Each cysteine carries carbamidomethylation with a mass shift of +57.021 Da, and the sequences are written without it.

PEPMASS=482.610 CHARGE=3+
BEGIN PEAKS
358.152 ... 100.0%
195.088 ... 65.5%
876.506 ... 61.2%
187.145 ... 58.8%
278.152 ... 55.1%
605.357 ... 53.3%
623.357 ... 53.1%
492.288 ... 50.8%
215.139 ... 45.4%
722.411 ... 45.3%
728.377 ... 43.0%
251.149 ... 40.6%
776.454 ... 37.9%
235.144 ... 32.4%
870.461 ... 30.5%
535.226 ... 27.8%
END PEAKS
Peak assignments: 358.152 (YGH internal) | 876.506 (y8) | 278.152 (y2) | 605.357 (y5) | 492.288 (y4) | 728.377 (b7) | 235.144 (a2)
Candidates, best first:
#1 VYGHLTGLLTLMK 90%
Modifications: none; Calculated monoisotopic mass: 1444.8112 Da; Cleavages seen: 5 of 12; Neutral mass: 1444.808 Da; Order not shown by the fragments: V1-L5, T6-G7, T10-L11, M12-K13

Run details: The biological source of the sample is Cupriavidus metallidurans CH34. Sample conditions: medium: Tris-buffered mineral salt medium with sodium gluconate. The proteins underwent trypsin digestion. Spectra were recorded on Orbitrap Exploris 480 using HCD fragmentation.